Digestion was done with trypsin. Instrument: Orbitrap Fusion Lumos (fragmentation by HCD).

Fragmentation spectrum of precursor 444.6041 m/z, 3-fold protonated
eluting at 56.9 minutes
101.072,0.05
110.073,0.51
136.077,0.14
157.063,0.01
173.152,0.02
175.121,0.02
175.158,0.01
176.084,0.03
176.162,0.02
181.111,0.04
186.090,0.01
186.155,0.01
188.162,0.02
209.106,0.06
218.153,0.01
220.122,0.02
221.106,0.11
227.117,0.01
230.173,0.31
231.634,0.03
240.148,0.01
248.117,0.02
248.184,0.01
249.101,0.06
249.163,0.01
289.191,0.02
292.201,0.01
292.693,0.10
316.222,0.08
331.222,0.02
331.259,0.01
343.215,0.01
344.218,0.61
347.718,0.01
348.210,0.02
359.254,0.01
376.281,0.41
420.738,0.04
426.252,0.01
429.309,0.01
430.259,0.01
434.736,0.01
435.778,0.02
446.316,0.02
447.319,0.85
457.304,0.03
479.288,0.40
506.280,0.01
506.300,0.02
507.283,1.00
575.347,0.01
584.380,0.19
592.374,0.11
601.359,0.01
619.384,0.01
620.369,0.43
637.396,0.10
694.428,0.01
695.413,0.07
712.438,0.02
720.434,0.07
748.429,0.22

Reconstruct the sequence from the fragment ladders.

The neutral mass of the precursor (m/z 444.6041, 3+) is 1330.790 Da.

Stepping through the y ions from the C-terminus, beginning from water plus a proton (19.018):
y1 376.281: +357.263 = K(+229.16)
y2 447.319: +71.038 = A
y3 584.380: +137.061 = H
y4 712.438: +128.058 = Q
Remainder from the last y ion to MH+: 619.36 = unidentified residues

b ladder (N-terminus first), start = proton (1.007):
b1 344.218: +343.211 = N with the terminal +229.16
b2 507.283: +163.065 = Y
b3 620.369: +113.086 = L/I
b4 748.429: +128.060 = Q
From the end of the b ladder to the whole peptide (MH+, less water): 565.36 = unidentified residues

Match = [TMT6plex]-NYLQHAK[TMT6plex], mass (calc.) = 1330.776 Da. Note that the steps do not separate L from I.

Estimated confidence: confident
Annotated peaks: 507.283 = b2 | 447.319 = y2 | 344.218 = b1 | 110.073 = immonium H | 620.369 = b3 | 376.281 = y1 | 479.288 = a2 | 230.173 = intact tag | 748.429 = b4 | 584.380 = y3 | 136.077 = immonium Y | 592.374 = a3 | 292.693 = y3(2+) | 316.222 = a1 | 720.434 = a4 | 695.413 = y4-NH3 | 209.106 = internal-HA | 101.072 = immonium Q | 181.111 = internal-HA-CO | 348.210 = y4-NH3(2+) | 712.438 = y4 | 429.309 = y2-H2O | 359.254 = y1-NH3 | 694.428 = y4-H2O | 434.736 = b5-NH3(2+)